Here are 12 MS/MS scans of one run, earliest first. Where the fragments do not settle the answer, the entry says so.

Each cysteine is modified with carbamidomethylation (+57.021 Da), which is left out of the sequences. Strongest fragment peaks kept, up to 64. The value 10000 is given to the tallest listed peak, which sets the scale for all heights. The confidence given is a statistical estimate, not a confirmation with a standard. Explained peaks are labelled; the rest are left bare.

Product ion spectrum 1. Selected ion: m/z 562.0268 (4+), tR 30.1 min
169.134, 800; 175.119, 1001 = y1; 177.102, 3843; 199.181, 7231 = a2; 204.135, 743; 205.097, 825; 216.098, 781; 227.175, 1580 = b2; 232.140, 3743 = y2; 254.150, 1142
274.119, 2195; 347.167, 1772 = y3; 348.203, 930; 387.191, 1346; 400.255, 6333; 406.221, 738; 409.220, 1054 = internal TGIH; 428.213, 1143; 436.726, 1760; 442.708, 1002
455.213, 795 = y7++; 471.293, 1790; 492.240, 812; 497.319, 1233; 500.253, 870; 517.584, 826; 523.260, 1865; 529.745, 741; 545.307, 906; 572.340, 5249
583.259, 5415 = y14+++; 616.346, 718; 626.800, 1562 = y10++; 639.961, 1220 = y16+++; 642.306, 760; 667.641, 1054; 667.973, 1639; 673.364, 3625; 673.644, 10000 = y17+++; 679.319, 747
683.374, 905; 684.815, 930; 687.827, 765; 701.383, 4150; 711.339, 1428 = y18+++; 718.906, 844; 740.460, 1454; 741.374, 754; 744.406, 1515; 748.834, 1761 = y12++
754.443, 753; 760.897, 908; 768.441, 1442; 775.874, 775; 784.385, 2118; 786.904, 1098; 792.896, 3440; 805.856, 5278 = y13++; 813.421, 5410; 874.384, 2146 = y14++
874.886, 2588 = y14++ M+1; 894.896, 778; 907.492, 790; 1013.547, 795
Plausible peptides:
1. LITGIHNEDTIEQYRDN[Deamidated]GR, probability 0.99
Calculated mass: 2244.0771 Da
Mass error: +0.4 ppm
Protein: Argininosuccinate synthase (argG, Q0JY61)
Location: 307-325
Order taken from the database: G4-I5, E8-D9, T10-E12, Q13-D16

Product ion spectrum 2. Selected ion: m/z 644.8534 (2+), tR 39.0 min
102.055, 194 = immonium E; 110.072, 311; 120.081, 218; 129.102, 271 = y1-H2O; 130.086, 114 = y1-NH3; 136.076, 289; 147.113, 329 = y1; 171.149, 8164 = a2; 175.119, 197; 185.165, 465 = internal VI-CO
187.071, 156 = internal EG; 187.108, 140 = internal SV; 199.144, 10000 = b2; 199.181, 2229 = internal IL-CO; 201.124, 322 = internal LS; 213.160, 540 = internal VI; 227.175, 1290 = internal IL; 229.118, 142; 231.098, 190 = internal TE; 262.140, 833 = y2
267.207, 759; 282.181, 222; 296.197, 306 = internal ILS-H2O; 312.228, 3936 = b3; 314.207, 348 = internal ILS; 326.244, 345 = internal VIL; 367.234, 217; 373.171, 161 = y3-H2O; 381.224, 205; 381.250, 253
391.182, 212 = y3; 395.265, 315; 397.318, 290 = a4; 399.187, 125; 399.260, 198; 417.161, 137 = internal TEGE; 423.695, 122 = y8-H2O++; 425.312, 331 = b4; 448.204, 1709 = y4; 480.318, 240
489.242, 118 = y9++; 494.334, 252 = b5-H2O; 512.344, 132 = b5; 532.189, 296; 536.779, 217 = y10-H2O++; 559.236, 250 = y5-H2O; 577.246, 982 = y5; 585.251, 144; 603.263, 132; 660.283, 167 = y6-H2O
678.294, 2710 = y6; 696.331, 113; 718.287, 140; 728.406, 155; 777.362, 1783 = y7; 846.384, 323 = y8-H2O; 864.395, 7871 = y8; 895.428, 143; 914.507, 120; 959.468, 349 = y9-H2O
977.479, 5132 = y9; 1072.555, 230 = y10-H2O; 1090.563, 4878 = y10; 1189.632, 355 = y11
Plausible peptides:
1. VVILSVTEGEDK, probability 0.99
Calculated mass: 1287.6922 Da
Mass error: +0.0 ppm
Order taken from the database: none

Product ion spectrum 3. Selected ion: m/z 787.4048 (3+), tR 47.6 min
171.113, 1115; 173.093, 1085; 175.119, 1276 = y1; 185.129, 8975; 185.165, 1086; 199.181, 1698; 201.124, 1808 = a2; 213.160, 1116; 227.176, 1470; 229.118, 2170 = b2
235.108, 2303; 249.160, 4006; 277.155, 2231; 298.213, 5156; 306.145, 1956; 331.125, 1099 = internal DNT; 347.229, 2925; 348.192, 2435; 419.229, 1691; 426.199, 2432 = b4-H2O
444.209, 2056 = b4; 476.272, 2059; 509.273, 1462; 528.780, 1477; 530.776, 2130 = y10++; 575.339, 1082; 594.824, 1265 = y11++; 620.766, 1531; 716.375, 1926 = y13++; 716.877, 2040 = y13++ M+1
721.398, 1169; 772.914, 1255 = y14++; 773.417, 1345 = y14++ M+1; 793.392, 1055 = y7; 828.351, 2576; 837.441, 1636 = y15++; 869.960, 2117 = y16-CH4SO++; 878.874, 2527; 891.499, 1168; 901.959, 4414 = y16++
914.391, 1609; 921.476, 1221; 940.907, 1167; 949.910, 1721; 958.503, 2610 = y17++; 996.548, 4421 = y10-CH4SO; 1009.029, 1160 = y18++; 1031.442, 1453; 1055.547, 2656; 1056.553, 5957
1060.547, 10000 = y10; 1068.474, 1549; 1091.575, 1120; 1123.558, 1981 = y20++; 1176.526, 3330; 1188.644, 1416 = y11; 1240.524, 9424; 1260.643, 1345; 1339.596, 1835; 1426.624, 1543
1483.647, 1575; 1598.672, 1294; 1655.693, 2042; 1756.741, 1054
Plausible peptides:
1. IDNTIEELGWKPGISM[Oxidation]EAALR with an M+1 precursor, probability 0.99
Calculated mass: 2358.1889 Da
Protein: Bifunctional UDP-4-keto-pentose/UDP-xylose synthase (H16_B1642, Q0K0P7)
Location: 309-329
Order taken from the database: G9-W10, P12-I14, S15-L20

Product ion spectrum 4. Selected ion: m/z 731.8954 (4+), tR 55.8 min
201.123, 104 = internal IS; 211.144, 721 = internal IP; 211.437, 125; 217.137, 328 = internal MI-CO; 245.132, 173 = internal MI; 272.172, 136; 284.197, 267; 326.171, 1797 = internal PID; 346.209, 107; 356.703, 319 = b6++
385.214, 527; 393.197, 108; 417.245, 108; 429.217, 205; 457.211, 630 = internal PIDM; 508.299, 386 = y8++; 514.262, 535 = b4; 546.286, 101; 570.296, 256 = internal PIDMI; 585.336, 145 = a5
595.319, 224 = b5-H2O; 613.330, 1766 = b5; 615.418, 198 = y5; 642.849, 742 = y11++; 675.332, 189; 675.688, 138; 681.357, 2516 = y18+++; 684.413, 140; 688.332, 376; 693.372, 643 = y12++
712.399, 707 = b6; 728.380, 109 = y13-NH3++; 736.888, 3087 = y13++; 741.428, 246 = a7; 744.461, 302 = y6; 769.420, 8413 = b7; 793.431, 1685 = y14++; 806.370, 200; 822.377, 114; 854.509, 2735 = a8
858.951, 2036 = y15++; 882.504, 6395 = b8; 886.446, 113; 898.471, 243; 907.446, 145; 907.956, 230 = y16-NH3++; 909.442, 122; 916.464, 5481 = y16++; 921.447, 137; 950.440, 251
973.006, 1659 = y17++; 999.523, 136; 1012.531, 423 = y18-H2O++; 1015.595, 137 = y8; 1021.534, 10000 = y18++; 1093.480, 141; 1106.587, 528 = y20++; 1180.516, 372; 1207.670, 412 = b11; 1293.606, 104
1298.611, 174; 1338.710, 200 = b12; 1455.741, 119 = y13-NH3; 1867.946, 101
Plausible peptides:
1. RVEEVVGIPIDMISTGPDRDETILLR with an M+1 precursor, probability 0.99
Calculated mass: 2922.5485 Da
Protein: Adenylosuccinate synthetase (purA, A0AAE5ZFE8)
Location: 416-441
Order taken from the database: R1-E4, G16-D18, R19-D20, T22-R26

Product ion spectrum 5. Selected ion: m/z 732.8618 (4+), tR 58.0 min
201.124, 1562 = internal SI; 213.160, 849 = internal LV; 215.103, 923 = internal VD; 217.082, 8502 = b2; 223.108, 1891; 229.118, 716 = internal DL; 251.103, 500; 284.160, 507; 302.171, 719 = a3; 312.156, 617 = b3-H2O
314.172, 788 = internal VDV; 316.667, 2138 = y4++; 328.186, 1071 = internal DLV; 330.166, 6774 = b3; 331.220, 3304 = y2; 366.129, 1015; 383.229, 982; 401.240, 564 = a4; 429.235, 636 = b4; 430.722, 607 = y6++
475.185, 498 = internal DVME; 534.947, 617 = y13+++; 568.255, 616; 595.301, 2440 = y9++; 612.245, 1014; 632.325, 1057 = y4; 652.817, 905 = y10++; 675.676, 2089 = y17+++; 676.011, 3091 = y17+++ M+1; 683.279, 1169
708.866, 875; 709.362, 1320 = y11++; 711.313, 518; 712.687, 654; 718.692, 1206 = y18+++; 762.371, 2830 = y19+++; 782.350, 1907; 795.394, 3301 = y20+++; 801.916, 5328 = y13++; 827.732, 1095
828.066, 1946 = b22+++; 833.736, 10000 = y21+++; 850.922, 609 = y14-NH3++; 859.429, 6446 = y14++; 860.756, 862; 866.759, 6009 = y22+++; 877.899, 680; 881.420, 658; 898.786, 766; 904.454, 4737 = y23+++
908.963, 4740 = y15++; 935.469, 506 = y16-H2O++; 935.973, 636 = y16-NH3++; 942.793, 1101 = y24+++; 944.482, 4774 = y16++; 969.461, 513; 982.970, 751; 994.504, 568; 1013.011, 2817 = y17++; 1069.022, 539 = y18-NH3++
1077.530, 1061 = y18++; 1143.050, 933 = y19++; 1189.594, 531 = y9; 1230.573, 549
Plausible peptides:
1. TDLVDVMEHAVN[Deamidated]GKLDSIELDWDRR with an M+1 precursor, probability 0.90
Calculated mass: 2926.4131 Da
Protein: Phosphoribosylamine--glycine ligase (purD, Q0KD60)
Location: 303-327
Order taken from the database: G13-K14, S17-E19, L20-D21

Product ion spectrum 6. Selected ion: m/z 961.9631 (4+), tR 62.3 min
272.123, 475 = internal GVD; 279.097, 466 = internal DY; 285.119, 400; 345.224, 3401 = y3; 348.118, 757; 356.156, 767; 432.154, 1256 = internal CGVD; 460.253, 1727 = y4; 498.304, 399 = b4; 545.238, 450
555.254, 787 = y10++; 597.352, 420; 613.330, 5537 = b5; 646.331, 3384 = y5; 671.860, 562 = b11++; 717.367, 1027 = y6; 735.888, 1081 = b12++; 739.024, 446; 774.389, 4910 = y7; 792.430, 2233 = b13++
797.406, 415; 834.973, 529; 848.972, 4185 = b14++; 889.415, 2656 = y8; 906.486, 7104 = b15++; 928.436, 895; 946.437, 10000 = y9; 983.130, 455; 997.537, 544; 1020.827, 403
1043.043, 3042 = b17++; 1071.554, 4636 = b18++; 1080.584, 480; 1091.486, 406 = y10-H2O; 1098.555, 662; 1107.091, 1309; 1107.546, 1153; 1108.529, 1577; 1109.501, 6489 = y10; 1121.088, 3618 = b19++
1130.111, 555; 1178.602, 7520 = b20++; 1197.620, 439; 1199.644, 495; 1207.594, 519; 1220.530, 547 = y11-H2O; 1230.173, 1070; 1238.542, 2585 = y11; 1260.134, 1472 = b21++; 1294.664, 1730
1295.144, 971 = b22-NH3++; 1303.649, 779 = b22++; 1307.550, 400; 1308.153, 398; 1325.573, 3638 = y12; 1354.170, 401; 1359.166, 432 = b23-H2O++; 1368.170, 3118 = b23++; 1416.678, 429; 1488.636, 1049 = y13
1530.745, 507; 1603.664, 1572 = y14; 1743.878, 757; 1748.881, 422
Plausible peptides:
1. ILRDDPSLRFEQLIDLCGVDYSEYGDGAWDGLR with an M+1 precursor, probability 0.99
Calculated mass: 3842.8210 Da
Protein: NADH-quinone oxidoreductase subunit C (nuoC, Q0KCS8)
Location: 44-76
Order taken from the database: I1-D4, P6-E11, L16-C17, G31-R33

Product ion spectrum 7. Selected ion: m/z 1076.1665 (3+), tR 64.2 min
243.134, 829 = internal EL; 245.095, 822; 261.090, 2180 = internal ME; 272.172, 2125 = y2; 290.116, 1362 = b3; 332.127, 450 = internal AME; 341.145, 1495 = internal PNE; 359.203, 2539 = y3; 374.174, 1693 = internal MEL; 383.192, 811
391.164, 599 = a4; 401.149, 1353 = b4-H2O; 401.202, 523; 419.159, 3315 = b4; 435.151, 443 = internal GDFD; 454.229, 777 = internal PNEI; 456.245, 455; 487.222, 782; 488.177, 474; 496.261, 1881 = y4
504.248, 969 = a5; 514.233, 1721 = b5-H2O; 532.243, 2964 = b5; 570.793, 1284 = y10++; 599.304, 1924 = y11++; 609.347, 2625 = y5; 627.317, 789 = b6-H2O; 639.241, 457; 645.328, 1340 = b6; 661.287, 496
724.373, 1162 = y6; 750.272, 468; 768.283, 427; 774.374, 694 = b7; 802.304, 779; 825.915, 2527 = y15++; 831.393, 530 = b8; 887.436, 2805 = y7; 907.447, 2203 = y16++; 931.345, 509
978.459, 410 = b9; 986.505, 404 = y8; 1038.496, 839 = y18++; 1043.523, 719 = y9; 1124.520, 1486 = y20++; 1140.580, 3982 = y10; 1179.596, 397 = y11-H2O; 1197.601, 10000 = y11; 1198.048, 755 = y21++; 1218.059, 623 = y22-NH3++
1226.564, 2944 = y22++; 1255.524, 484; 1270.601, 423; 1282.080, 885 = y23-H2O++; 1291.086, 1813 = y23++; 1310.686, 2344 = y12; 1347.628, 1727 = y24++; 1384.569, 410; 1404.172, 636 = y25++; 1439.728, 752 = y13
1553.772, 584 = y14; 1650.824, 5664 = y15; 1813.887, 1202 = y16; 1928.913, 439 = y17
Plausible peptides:
1. SAMELLEGFGDFDYPNEIGPGVYDIHSPR with an M+1 precursor, probability 0.99
Calculated mass: 3224.4761 Da
Protein: 5-methyltetrahydropteroyltriglutamate--homocysteine methyltransferase (metE, Q0K0V6)
Location: 670-698
Order taken from the database: S1-M3, G10-D11, P28-R29

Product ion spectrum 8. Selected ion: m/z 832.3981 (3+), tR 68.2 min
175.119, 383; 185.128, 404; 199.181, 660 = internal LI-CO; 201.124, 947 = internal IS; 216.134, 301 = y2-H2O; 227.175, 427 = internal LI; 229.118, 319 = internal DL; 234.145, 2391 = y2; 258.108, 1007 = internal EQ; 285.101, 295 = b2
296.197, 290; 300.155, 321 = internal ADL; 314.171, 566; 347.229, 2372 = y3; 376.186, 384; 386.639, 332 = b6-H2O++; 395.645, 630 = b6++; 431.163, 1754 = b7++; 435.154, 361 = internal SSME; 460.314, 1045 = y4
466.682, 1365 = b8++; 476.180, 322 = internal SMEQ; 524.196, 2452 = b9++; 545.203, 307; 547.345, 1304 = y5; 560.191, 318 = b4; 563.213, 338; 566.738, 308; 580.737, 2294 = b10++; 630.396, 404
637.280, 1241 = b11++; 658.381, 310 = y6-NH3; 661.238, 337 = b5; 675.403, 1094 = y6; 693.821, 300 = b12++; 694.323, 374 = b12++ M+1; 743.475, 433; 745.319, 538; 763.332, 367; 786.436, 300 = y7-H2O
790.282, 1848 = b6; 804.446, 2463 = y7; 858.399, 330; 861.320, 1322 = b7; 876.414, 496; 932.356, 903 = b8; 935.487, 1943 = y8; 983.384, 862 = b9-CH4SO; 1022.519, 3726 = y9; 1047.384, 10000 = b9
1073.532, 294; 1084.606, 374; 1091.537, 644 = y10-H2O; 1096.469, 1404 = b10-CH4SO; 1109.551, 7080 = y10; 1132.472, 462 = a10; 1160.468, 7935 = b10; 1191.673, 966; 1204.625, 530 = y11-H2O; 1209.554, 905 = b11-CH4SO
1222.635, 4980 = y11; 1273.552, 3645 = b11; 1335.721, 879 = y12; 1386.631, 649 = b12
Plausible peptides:
1. HM[Oxidation]GW[Dioxidation]TEAADLIISSMEQSILSK, probability 0.85
2. something else, probability 0.15
Calculated mass: 2494.1720 Da
Mass error: +0.2 ppm
Protein: Isocitrate dehydrogenase [NADP] (icd1, Q0K790)
Location: 366-387
Order taken from the database: H1-M2, G3-W4, S21-K22

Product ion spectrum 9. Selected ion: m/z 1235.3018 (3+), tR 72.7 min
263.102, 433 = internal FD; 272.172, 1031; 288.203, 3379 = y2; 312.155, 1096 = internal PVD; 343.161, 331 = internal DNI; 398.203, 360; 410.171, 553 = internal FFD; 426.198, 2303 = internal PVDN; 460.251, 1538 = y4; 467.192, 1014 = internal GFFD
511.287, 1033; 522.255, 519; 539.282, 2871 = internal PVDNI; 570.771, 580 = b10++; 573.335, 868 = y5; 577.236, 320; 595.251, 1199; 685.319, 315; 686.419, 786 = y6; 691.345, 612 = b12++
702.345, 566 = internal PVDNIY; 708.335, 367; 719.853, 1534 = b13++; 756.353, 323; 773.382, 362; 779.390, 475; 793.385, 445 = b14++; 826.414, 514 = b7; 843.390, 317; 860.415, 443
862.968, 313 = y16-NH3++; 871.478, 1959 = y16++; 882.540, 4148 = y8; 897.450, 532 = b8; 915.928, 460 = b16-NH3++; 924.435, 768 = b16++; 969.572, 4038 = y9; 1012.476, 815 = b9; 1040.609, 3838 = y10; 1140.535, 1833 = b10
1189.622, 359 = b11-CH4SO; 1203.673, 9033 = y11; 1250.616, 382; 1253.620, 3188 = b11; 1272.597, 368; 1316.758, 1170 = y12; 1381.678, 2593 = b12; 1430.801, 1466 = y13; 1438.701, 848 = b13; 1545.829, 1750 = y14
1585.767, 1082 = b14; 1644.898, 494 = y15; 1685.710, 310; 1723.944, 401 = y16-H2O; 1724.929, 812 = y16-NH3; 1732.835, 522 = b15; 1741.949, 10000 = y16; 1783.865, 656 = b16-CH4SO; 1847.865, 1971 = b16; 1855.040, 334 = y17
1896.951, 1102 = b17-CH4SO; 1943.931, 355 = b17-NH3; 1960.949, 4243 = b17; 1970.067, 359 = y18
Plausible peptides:
1. VLTM[Oxidation]DLHADQIQGFFDIPVDNIYASPVLLGDLR with an M+2 precursor, probability 0.99
Calculated mass: 3700.8811 Da
Protein: Ribose-phosphate pyrophosphokinase (prsA, Q0KEP8)
Location: 127-159
Order taken from the database: V1-H7, P26-V27, G30-D31, L32-R33

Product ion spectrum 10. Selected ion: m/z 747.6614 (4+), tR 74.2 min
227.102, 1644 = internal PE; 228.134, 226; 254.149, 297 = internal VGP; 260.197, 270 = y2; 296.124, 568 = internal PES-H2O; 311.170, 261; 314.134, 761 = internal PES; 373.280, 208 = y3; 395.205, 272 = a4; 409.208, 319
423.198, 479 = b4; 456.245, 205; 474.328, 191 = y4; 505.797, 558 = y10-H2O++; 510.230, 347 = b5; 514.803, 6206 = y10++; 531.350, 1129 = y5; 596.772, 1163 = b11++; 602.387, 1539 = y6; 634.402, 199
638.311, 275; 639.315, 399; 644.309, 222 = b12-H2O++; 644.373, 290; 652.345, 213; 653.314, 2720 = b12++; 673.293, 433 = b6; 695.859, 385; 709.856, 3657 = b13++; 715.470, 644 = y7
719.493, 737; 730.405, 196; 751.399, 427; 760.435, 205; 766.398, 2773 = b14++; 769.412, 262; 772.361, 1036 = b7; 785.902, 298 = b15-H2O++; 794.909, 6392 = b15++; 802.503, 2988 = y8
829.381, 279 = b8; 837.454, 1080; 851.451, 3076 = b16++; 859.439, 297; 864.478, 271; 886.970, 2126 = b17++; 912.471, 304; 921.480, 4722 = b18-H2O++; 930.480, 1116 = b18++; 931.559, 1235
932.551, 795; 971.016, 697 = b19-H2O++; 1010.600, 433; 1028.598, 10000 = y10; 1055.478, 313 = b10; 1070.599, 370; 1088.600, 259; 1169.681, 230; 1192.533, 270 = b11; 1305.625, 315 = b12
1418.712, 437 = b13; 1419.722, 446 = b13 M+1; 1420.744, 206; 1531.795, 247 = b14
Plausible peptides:
1. DLGHSYVGPEHLLIGLASVPESIAGTLLK with an M+1 precursor, probability 0.99
Calculated mass: 2985.6175 Da
Protein: ATP-dependent Clp protease ATP-binding subunit (clpC2, Q0K1F3)
Location: 184-212
Order taken from the database: D1-H4, P9-E10, P20-E21, L28-K29

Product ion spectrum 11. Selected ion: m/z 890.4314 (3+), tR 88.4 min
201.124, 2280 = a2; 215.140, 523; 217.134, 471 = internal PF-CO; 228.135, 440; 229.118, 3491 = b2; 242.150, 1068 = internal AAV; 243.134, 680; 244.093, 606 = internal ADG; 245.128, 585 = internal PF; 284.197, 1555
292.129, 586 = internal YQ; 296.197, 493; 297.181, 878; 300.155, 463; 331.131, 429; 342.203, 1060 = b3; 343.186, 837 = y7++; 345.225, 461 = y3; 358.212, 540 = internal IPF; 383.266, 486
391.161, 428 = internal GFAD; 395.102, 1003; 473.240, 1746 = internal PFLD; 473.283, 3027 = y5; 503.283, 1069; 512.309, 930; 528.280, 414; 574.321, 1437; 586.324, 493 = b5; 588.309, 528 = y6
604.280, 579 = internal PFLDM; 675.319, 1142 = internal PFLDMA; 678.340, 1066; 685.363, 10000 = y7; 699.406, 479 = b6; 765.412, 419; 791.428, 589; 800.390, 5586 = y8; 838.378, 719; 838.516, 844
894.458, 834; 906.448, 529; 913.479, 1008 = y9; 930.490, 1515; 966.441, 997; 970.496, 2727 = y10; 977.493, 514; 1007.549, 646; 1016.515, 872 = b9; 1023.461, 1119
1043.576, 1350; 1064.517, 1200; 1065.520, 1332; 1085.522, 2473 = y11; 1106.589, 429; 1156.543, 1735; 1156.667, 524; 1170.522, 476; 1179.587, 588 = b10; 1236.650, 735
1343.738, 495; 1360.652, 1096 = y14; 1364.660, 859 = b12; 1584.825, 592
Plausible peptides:
1. N[Deamidated]LIPFLDMAYQGFADGIDPDGAAVR with an M+2 precursor, probability 0.90
Calculated mass: 2666.2687 Da
Protein: Aminotransferase (tyrB1, Q0KCH9)
Location: 207-231
Order taken from the database: N1-L2, P4-F5, D7-A9, F13-A14, G21-A22, A23-R25

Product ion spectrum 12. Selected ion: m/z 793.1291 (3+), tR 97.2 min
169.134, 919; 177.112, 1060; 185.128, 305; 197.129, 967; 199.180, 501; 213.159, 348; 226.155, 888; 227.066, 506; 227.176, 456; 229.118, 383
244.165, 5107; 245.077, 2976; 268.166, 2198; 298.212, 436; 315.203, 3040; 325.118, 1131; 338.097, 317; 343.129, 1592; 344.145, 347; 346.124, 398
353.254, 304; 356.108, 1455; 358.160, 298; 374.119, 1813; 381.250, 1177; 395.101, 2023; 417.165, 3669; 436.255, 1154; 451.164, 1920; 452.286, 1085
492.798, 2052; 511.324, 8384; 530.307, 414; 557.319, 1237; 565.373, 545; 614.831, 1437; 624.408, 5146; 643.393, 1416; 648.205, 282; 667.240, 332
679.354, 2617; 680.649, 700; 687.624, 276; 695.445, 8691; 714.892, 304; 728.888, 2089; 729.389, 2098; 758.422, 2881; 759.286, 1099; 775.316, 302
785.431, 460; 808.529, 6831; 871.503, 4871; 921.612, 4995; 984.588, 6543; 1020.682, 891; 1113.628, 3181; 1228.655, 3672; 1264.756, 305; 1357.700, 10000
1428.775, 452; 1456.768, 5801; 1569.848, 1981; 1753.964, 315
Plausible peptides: unassigned

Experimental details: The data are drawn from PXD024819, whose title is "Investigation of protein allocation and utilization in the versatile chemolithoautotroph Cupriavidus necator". Derived from Cupriavidus necator H16. The study asks how the chemolithoautotroph Cupriavidus necator H16 allocates its proteome across growth conditions. Cells were grown in chemostats limited by fructose, formate, succinate or ammonium, with the dilution (growth) rate raised stepwise from 0.05 to 0.25 per hour. Steady-state proteomes were quantified label-free and used to constrain a resource balance analysis model. Recorded for this sample: strain: H16 (DSM 428); genome: GCA_000009285.2; material: whole cells; setting: chemostat steady state; medium: minimal medium, ammonium limitation (fructose carbon source); dilution rate: 0.25 per hour. Proteolysis: trypsin. Measured on Q Exactive HF (HCD).